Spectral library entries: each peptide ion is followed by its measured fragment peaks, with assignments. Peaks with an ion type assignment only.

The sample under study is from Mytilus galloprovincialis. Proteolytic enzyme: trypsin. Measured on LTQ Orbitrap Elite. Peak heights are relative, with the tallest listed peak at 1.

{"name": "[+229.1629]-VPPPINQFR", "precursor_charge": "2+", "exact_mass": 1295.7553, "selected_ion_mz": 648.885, "moz": [120.081,158.092,175.119,230.170,301.243,305.160,308.197,322.187,325.187,329.238,405.248,422.240,426.291,450.244,453.244,519.292,547.262,550.298,564.289,677.370,697.366,757.397,774.424,854.451,871.478,951.503,968.531], "rel_int": [0.03,0.02,0.06,1.00,0.38,0.02,0.03,0.02,0.03,0.21,0.03,0.04,0.03,0.02,0.02,0.03,0.04,0.03,0.04,0.03,0.02,0.04,0.21,0.19,0.24,0.16,0.53], "ion": ["imm F","y(1)-NH3","y(1)","tag ion","a(1)","y(2)-NH3","int PPI","y(2)","int PIN","b(1)","int PPPI","int PPIN","b(2)","y(3)","int PINQ","int PPPIN","y(4)-NH3","int PPINQ","y(4)","y(5)","int PPINQF","y(6)-NH3","y(6)","y(7)-NH3","y(7)","y(8)-NH3","y(8)"]}
Confidence: confident, 99%

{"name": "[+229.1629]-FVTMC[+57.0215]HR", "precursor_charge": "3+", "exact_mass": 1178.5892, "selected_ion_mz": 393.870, "moz": [104.052,110.071,112.086,120.081,133.043,175.119,230.170,270.101,294.167,295.151,298.096,312.177,349.244,377.238,448.312,455.182,472.208,476.306,549.358,559.343,577.354,603.250,704.297], "rel_int": [0.16,0.25,0.02,0.11,0.08,0.42,0.96,0.06,0.03,0.16,0.13,0.21,0.43,1.00,0.12,0.11,0.44,0.37,0.07,0.07,0.18,0.16,0.07], "ion": ["imm M","imm H","imm R-NH3","imm F","imm C(cam)","y(1)","tag ion","int C[+57.0215]H-CO","y(2)-H2O","y(2)-NH3","int C[+57.0215]H","y(2)","a(1)","b(1)","a(2)","y(3)-NH3","y(3)","b(2)","a(3)","b(3)-H2O","b(3)","y(4)","y(5)"]}
Confidence: confident, 99%

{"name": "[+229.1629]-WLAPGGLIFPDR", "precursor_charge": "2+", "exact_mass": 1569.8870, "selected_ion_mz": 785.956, "moz": [120.082,175.120,212.104,230.172,273.121,325.189,370.175,387.201,388.257,416.252,438.273,501.343,517.245,529.337,534.270,585.345,600.373,811.471,874.479,896.559,924.551,971.536,1042.572,1155.661], "rel_int": [0.32,0.31,0.13,1.00,0.05,0.22,0.17,0.10,0.19,0.35,0.08,0.05,0.08,0.25,0.06,0.09,0.24,0.17,0.03,0.04,0.06,0.20,0.12,0.10], "ion": ["imm F","y(1)","int PGG","tag ion","y(2)-NH3","int PGGL","y(3)-NH3","y(3)","a(1)","b(1)","int PGGLI","a(2)","y(4)-NH3","b(2)","y(4)","int PGGLIF","b(3)","b(6)","y(8)","a(7)","b(7)","y(9)","y(10)","y(11)"]}
Confidence: confident, 99%